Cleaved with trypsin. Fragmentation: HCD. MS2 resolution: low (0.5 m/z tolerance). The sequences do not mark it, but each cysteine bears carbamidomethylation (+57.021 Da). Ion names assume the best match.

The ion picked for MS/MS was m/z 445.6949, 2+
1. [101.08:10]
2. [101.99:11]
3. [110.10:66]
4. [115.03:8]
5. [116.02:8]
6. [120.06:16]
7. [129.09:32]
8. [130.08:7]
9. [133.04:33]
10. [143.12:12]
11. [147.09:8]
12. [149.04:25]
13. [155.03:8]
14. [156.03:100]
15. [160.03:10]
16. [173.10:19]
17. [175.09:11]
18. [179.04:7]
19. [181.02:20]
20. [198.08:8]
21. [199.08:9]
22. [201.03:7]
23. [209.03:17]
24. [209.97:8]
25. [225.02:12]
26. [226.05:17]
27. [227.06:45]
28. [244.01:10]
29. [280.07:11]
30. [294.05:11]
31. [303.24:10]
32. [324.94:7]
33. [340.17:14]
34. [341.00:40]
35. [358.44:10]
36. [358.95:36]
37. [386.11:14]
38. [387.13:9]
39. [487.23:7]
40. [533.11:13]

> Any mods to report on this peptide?
No, there is none to report.

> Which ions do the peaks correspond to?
{"y(1)": 156.03, "imm. H": 110.10, "y(2)": 227.06, "b(2)-H2O": 226.05, "y(2)-H2O": 209.03, "imm. F": 120.06, "y(3)": 340.17, "b(3)-H2O": 386.11, "b(4)-H2O": 533.11, "b(2)": 244.01, "a(1)": 101.08, "y(4)": 487.23}

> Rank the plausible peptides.
QDCFLAH
Confidence in the match: 0.99